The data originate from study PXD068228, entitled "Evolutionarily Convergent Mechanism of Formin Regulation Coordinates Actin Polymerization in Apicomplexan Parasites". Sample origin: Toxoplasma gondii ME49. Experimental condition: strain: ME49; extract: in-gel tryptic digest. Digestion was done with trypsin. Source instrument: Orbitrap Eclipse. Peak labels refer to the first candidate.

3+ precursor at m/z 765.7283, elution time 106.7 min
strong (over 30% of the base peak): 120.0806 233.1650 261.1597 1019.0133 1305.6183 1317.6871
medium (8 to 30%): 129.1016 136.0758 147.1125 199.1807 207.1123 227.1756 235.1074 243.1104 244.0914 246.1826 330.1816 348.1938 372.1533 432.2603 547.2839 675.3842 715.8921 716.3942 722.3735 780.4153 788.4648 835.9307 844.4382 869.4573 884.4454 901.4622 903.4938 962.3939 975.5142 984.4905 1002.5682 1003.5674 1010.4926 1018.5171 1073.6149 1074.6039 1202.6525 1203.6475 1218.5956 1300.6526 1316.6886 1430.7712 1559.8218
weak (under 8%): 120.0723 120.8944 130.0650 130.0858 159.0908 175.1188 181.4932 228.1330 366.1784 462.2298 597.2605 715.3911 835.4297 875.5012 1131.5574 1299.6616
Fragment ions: 147.11 [y1+ +K]; 246.18 [y2+ +V]; 432.26 [y3+ +W]; 547.28 [y4+ +D]; 675.38 [y5+ +K]; 788.46 [y6+ +L]; 903.49 [y7+ +D]; 1002.57 [y8+ +V]; 1073.61 [y9+ +A]; 1202.65 [y10+ +E]; 1316.69 [y11+ +N]; 715.39 [y12++ +L]; 261.16 [b2+ +FL]; 348.19 [b3+ +S]; 129.10 [y1-H2O+]; 130.09 [y1-NH3+]; 1299.66 [y11-NH3+]; 835.43 [y14-NH3++]; 330.18 [b3-H2O+]; 233.17 [a2+]; 207.11 [SF-CO internal]; 228.13 [LN internal]; 235.11 [SF internal]; 243.11 [NQ internal]; 244.09 [NE internal]; 372.15 [NQE internal]; 120.08 [imm. F]; 159.09 [imm. W]; 715.89 [y12++ isotope]; 716.39 [y12++ 2nd isotope]; 835.93 [y14-NH3++ isotope]; 1003.57 [y8+ isotope]; 1317.69 [y11+ isotope]
Plausible peptides:
- FLSFNQELNEAVDLKDWVK 0.99
Chemical formula: C106H159N25O32 | Monoisotopic mass: 2294.1583 Da | Bonds covered: 14 of 18 | Source protein: Putative eukaryotic initiation factor-4E (TGRH88_043180, A0A7J6K1B8) | Location: 5-23 | Taxon: Toxoplasma gondii | Order not fixed by the main ion series: F1-L2, F4-E7